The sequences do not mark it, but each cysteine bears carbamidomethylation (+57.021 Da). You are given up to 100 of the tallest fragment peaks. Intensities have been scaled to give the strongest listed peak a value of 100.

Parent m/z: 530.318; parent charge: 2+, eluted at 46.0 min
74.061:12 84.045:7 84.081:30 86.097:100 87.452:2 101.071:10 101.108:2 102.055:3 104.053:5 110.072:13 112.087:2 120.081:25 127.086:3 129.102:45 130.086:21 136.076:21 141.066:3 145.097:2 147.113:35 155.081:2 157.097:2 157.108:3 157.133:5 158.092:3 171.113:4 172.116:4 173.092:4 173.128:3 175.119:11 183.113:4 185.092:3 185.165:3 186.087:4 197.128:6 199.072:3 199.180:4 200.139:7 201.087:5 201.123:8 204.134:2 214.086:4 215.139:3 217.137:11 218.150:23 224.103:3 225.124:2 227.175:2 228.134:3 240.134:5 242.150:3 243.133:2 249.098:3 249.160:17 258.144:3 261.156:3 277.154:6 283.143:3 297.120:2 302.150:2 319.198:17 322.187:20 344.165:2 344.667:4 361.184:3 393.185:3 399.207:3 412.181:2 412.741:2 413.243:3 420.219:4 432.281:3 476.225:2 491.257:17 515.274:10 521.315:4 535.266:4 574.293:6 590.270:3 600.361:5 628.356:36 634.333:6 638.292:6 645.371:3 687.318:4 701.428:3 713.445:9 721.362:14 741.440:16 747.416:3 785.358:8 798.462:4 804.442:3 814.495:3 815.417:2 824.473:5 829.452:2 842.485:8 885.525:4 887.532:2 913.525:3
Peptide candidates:
- RWTALITAK (99%)
Chemical formula: C49H82N14O12; Theoretical neutral mass: 1058.6237 Da; Explained intensity: 52%; Cleavages seen: 5 of 8; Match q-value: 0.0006; Protein match: Acid ceramidase (asah1b, A0A8C4IHG7); Position in protein: 60-68; Order not fixed by the main ion series: R1-A4
Fragment ions: immonium T at 74.061, immonium K-NH3 at 84.081, immonium L/I at 86.097, immonium K at 101.108, immonium R-NH3 at 112.087, y1-H2O at 129.102, y1-NH3 at 130.086, y1 at 147.113, y2-H2O at 200.139, y2-NH3 at 201.123, y2 at 218.150, y3 at 319.198, b7-H2O^2+ at 412.741, y4 at 432.281, b4 at 515.274, p-H2O^2+ at 521.315, a5 at 600.361, b5 at 628.356, a6 at 713.445, b6 at 741.440, a7 at 814.495, b7-H2O at 824.473, b7 at 842.485, y8-H2O at 885.525, b8 at 913.525
Further peaks fit a co-eluting peptide: IYFM(ox)AGTSR (2+, m/z 531.26): y1 at 175.119, b2 at 277.154, y4 at 420.219, y5 at 491.257, y6 at 638.292, y7 at 785.358

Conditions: Taxonomy: Dicentrarchus labrax. Liver protein extracted in urea/thiourea/CHAPS, 2-D cleanup, SP3 preparation, Trypsin/LysC digestion; nanoLC on 50 cm C18 EASY-Spray column coupled to Q Exactive, positive DDA top-10 HCD; TOP3 precursor-intensity label-free quantification. Sample details: material: liver; time: 85 days of feeding. The proteins underwent trypsin digestion. Acquisition instrument: Q Exactive.